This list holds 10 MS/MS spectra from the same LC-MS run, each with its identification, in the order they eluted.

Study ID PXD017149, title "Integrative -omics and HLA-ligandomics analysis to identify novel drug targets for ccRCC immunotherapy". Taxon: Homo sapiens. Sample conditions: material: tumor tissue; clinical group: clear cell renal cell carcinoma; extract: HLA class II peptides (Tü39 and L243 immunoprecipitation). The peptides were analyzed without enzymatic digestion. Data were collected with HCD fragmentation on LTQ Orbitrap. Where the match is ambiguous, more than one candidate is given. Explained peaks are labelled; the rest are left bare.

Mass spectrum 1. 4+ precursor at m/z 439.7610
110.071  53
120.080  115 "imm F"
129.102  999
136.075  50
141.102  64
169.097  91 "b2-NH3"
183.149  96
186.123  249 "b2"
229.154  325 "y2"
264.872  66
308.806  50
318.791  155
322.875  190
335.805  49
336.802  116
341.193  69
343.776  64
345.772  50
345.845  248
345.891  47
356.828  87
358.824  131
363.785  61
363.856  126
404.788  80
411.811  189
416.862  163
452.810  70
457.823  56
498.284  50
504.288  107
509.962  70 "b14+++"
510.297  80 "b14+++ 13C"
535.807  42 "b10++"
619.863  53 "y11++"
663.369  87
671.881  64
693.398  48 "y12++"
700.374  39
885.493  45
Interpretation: GKGKFAIRPDKKSNPI
Estimated confidence: 90%
Other contenders: -

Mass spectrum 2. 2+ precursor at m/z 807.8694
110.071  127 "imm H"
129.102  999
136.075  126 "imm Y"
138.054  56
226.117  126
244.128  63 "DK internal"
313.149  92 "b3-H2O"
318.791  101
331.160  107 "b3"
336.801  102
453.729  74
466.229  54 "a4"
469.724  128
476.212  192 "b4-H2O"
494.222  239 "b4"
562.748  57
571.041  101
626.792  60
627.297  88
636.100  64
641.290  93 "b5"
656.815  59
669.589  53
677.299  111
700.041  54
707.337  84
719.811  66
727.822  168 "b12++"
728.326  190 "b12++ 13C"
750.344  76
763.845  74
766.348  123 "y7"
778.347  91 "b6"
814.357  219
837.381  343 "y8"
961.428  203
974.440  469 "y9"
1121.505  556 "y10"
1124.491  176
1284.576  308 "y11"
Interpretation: SDKYFHARGNYDAA
Estimated confidence: 90%
Other contenders: -

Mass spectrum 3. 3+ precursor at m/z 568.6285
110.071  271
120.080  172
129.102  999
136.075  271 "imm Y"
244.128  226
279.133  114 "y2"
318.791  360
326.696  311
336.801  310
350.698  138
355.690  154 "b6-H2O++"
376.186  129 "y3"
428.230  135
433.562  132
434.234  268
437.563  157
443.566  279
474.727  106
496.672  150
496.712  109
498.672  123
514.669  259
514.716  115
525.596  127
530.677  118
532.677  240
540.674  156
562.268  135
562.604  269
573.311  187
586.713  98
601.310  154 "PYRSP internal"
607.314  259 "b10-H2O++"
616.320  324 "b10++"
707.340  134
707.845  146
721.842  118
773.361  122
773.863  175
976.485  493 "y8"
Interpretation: RPKNMTPYRSPPPY
Estimated confidence: 90%
Other contenders: -

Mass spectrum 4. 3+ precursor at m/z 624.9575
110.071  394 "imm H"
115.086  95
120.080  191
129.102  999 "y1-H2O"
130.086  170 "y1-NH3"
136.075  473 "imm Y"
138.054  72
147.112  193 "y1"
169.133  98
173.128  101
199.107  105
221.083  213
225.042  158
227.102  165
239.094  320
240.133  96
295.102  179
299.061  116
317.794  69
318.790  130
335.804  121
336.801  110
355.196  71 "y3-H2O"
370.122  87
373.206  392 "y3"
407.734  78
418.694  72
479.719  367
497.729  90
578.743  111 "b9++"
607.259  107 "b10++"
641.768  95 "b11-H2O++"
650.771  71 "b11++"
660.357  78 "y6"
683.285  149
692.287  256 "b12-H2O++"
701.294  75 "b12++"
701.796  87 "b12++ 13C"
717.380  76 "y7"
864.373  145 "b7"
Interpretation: [Gln->pyro-Glu]-QDQCIRHYEGSTVPEK
Estimated confidence: 90%
Other contenders: -

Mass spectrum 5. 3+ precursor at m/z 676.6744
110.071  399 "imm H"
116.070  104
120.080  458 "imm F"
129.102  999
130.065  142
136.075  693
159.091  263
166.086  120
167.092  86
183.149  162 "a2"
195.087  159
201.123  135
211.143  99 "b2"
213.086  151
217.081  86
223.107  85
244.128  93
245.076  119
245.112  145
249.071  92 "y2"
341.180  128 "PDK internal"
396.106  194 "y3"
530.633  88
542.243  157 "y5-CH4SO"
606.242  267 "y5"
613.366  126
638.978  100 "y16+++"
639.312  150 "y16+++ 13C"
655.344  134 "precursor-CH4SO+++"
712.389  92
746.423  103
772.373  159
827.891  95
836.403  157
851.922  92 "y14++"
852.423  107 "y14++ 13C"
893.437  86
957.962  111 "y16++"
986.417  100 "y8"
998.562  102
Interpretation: LPDKTLQFVKDHPLM[Oxidation]DD
Estimated confidence: 90%
Other contenders: -

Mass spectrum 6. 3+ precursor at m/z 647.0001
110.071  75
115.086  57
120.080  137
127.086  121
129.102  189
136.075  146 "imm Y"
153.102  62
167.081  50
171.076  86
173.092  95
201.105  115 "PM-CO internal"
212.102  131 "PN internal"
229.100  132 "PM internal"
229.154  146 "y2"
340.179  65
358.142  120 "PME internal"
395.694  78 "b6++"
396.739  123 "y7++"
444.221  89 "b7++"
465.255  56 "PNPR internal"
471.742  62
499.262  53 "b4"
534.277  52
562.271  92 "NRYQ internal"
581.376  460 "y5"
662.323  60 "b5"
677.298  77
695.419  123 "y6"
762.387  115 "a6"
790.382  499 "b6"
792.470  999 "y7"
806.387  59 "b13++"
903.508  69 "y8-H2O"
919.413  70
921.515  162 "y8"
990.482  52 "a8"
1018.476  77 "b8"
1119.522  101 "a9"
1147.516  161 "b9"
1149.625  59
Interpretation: LDNRYQPMEPNPRVPL
Estimated confidence: 99%
Other contenders: -

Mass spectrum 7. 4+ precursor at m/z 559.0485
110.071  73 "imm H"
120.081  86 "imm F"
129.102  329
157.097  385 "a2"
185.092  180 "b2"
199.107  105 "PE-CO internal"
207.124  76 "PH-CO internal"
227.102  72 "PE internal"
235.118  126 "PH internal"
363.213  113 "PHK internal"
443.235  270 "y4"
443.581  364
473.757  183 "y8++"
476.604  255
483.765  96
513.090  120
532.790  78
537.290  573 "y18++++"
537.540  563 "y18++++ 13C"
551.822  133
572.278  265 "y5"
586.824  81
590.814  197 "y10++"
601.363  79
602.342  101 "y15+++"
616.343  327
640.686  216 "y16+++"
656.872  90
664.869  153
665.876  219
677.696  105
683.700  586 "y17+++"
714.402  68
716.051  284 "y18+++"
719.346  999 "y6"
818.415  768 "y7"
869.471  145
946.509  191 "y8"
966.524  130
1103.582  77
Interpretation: SPEDLERLLPHKVFEGNRP
Estimated confidence: 99%
Other contenders: -

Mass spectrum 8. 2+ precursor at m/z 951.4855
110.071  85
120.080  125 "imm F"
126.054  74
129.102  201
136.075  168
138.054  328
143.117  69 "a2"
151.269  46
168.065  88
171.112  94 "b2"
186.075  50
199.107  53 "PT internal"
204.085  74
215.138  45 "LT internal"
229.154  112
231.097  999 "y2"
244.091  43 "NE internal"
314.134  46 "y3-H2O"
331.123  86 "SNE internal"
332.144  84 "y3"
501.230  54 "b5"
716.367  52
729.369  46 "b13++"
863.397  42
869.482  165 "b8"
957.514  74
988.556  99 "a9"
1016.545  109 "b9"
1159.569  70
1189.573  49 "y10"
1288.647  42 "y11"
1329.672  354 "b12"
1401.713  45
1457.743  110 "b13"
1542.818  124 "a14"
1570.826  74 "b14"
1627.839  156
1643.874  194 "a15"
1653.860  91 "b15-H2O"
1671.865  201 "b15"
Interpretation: AVSNEIVRFPTDQLTPD
Estimated confidence: 99%
Other contenders: -

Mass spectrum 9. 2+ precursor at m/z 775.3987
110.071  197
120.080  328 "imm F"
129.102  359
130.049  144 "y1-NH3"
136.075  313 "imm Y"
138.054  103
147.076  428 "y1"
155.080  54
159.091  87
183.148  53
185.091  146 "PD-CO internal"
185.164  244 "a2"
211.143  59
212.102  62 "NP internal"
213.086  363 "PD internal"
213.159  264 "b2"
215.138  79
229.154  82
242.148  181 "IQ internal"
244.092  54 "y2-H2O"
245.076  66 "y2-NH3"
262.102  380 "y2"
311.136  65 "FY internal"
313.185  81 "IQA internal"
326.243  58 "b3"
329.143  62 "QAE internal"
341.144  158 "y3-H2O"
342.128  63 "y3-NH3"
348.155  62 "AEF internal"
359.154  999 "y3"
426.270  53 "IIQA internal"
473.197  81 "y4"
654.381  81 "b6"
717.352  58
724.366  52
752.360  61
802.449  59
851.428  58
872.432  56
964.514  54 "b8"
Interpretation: VIIQAEFYLNPDQ
Estimated confidence: 99%
Other contenders: -

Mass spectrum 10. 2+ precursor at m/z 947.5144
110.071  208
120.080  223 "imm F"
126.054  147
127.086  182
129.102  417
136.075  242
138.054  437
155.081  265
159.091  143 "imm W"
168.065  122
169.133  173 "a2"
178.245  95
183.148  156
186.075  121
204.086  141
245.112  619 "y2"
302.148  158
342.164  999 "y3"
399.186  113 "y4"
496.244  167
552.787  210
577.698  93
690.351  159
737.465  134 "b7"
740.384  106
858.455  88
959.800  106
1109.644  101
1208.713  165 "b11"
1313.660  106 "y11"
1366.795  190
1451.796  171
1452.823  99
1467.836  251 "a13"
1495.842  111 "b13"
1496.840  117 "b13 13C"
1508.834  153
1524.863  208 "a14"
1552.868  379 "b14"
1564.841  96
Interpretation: VPIGTLRPFLNWTGPPE
Estimated confidence: 90%
Other contenders: -